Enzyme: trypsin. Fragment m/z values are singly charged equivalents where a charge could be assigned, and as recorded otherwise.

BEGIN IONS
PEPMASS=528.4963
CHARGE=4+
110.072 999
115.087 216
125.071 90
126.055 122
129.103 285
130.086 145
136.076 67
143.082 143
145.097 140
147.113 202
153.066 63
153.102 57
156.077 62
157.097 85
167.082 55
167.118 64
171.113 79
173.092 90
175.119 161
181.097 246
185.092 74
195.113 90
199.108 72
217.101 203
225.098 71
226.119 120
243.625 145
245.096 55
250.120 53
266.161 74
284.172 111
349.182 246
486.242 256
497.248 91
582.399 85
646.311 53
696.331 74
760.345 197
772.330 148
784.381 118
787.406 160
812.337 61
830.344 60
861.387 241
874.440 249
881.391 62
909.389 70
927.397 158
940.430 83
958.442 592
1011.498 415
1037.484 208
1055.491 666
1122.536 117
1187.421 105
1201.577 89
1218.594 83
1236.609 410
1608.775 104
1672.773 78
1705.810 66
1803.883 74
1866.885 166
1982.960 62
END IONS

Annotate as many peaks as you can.
175.119 = y1+ +R, 349.182 = y3+ +SS, 486.242 = y4+ +H, 243.625 = y4++, 787.406 = y7+ +STL, 874.440 = y8+ +S, 1011.498 = y9+ +H, 1236.609 = y11+ +PQ, 1672.773 = y15+, 1866.885 = y17+ +PP, 245.096 = b2+ +M[Oxidation]P, 497.248 = y9-H2O++, 1122.536 = y10-NH3+, 1218.594 = y11-H2O+, 1608.775 = y15-CH4SO+, 1705.810 = y16-CH4SO+, 181.097 = b2-CH4SO+, 217.101 = a2+, 110.072 = imm(H)

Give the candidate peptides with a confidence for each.
M[Oxidation]PPPSTTM[Oxidation]PQHSSTLHSSR
Probability correct: 0.99
Lower-ranked matches: none found

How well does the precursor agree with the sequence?
With a calculated m/z of 528.4966, the error comes to -0.5 ppm.

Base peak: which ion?
Peak m/z 110.072 -> imm(H): the immonium ion of histidine.

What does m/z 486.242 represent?
The ion at m/z 486.242 is y4+, corresponding to the last 4 residues (HSSR), charge 1+.